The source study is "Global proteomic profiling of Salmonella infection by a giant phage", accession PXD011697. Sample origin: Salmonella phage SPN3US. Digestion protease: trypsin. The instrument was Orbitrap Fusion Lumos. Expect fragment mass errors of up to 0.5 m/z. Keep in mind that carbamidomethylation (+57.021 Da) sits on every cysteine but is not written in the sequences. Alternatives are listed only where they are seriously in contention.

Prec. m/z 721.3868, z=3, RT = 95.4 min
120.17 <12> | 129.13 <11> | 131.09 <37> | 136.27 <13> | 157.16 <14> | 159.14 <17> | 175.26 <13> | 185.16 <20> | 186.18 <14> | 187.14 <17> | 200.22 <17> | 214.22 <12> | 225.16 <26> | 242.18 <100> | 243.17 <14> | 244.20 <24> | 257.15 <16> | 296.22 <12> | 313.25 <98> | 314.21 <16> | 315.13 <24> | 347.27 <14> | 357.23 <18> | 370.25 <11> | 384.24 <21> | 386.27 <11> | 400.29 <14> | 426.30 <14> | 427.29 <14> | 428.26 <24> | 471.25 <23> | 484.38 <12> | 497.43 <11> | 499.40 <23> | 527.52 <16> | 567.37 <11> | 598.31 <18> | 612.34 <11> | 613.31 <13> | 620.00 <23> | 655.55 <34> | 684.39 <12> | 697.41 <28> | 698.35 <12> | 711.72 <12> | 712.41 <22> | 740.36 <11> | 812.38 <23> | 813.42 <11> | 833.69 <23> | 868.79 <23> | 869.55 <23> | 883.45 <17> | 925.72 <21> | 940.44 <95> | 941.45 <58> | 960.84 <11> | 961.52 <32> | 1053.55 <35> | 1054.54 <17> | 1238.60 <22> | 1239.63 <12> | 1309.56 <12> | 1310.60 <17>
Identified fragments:
- 157.16: y1-H2O+ or b3++
- 159.14: imm. W
- 175.26: y1+
- 225.16: b2-NH3+
- 242.18: b2+
- 313.25: b3+
- 347.27: y3+
- 426.30: b4+
- 484.38: y4+
- 497.43: b5+
- 527.52: y10++
- 598.31: y5+
- 612.34: b12++
- 620.00: y12++
- 655.55: y13++
- 697.41: y6+
- 698.35: y6+ isotope
- 740.36: b7+
- 812.38: y7+
- 813.42: y7+ isotope
- 833.69: y16++
- 883.45: y8+
- 925.72: y18++
- 940.44: y9+
- 941.45: y9+ isotope
- 1053.55: y10+
- 1054.54: y10+ isotope
- 1238.60: y12+
- 1239.63: y12+ isotope
- 1309.56: y13+
Putative IDs: {"IQALAGWIAGQIGADVNHATR": 0.99}
PTMs: none; Monoisotopic mass: 2161.1392 Da; Matched intensity: 58%; Measured neutral mass: 2161.139 Da